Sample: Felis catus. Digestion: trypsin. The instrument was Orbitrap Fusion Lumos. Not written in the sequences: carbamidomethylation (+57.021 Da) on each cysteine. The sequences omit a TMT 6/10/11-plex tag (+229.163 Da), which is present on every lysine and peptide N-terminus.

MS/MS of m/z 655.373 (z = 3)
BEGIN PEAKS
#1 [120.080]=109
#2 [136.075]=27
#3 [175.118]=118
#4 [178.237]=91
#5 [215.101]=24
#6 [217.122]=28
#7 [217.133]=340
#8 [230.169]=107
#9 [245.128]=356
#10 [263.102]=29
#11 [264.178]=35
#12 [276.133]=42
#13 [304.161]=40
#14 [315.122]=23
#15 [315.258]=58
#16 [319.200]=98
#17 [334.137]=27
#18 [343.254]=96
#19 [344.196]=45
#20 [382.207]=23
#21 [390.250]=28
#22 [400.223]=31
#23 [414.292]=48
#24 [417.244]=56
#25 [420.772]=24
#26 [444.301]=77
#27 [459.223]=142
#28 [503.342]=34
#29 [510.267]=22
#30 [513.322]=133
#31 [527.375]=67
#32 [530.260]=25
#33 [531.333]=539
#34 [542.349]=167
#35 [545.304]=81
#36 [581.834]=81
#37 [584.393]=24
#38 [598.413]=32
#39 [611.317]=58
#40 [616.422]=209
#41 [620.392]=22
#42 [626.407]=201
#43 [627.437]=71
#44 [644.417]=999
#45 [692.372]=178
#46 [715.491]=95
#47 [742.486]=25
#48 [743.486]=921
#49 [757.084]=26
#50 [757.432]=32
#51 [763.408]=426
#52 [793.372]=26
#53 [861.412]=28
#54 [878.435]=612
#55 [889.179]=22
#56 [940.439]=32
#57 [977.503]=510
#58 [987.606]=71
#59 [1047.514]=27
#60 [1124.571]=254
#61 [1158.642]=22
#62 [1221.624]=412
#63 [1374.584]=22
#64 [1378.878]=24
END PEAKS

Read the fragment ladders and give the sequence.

The precursor appears at m/z 655.373 with charge 3+; its neutral mass is 1963.097 Da.

Starting from water plus a proton (19.018), the y series reads from the C-terminus:
y1 175.118: +156.100 = R
y2 304.161: +129.043 = E
y3 417.244: +113.083 = L/I
y4 545.304: +128.060 = Q
y5 692.372: +147.068 = F
y6 763.408: +71.036 = A
y7 878.435: +115.027 = D
y8 977.503: +99.068 = V
y9 1124.571: +147.068 = F
y10 1221.624: +97.053 = P
From the final y ion to the whole peptide (MH+): 742.48 = residues not identified by this step

b series | from N-terminus | start H+ (1.007):
b1 343.254: +342.247 = L/I with the terminal +229.16
b2 444.301: +101.047 = T
b3 531.333: +87.032 = S
b4 644.417: +113.084 = L/I
b5 743.486: +99.069 = V
b7 987.606: +244.120 = a gap that may be F + P, or L/I + M (this step gives no order)

Peptide matched to the spectrum: LTSLVPFVDAFQLER, computed mass 1963.098 Da. Caveat: nothing in these steps tells L from I.

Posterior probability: 99%
Fragment assignments: 120.08 = imm F; 175.12 = y1; 215.10 = internal-VD; 217.13 = internal-PF-28; 230.17 = tag ion; 245.13 = internal-PF; 276.13 = internal-FQ; 304.16 = y2; 315.26 = a1; 334.14 = internal-DAF; 343.25 = b1; 344.20 = internal-VPF; 382.21 = y6(2+); 400.22 = y3-17; 417.24 = y3; 444.30 = b2; 459.22 = internal-PFVD; 503.34 = a3; 513.32 = b3-18; 530.26 = internal-PFVDA; 531.33 = b3; 545.30 = y4; 611.32 = y10(2+); 616.42 = a4; 626.41 = b4-18; 644.42 = b4; 692.37 = y5; 715.49 = a5; 743.49 = b5; 763.41 = y6; 861.41 = y7-17; 878.44 = y7; 977.50 = y8; 987.61 = b7; 1124.57 = y9; 1221.62 = y10